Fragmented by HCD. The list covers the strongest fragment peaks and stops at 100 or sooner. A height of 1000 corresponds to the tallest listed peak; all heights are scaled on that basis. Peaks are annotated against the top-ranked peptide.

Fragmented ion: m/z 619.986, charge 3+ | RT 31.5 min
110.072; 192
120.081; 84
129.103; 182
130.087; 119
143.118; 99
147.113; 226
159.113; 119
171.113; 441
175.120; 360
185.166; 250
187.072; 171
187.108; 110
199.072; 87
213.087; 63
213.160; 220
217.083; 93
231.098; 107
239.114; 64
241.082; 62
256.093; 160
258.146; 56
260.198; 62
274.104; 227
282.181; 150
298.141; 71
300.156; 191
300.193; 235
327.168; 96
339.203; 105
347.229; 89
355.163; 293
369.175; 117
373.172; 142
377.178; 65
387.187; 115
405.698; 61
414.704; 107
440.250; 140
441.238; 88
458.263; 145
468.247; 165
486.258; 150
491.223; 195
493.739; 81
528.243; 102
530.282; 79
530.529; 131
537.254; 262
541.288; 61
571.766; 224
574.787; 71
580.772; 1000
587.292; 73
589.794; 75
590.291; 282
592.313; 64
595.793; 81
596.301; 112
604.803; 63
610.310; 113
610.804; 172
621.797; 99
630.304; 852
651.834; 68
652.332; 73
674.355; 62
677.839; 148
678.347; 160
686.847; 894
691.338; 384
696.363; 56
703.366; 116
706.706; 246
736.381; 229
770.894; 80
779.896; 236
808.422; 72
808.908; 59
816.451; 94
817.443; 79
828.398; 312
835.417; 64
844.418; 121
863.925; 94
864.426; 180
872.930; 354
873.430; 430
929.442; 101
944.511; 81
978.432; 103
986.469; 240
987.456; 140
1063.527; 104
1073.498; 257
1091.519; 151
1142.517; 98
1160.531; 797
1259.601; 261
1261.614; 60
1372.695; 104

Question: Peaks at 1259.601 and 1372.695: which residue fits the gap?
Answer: The match is leucine or isoleucine (L/I): gap 113.094, residue mass 113.084.

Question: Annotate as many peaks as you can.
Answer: 175.120 [y1+ +R], 377.178 [y3+ +SD], 491.223 [y4+ +N], 590.291 [y5+ +V], 691.338 [y6+ +T], 828.398 [y7+ +H], 414.704 [y7++], 929.442 [y8+ +T], 986.469 [y9+ +G], 493.739 [y9++], 1073.498 [y10+ +S], 537.254 [y10++], 1160.531 [y11+ +S], 580.772 [y11++], 1259.601 [y12+ +V], 630.304 [y12++], 1372.695 [y13+ +L], 686.847 [y13++], 736.381 [y14++ +V], 779.896 [y15++ +S], 844.418 [y16++ +E], 872.930 [y17++ +G], 171.113 [b2+ +IG], 300.156 [b3+ +E], 387.187 [b4+ +S], 486.258 [b5+ +V], 405.698 [y7-H2O++], 528.243 [y10-H2O++], 1142.517 [y11-H2O+], 571.766 [y11-H2O++], 621.797 [y12-NH3++], 677.839 [y13-H2O++], 770.894 [y15-H2O++], 835.417 [y16-H2O++], 863.925 [y17-H2O++], 369.175 [b4-H2O+], 468.247 [b5-H2O+], 143.118 [a2+], 458.263 [a5+], 159.113 [int(SV-CO)], 185.166 [int(VL-CO)], 187.072 [int(GE)], 187.108 [int(SV)], 199.072 [int(ES-H2O)], 213.160 [int(VL)], 217.083 [int(ES)], 239.114 [int(TH)], 256.093 [int(GES-H2O)], 274.104 [int(GES)], 282.181 [int(SVL-H2O)], 300.193 [int(SVL)], 373.172 [int(GESV)], 110.072 [immonium H], 864.426 [y17-H2O++ 13C], 873.430 [y17++ 13C]

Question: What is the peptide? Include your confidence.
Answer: IGESVLVSSGTHTVNSDR [firm]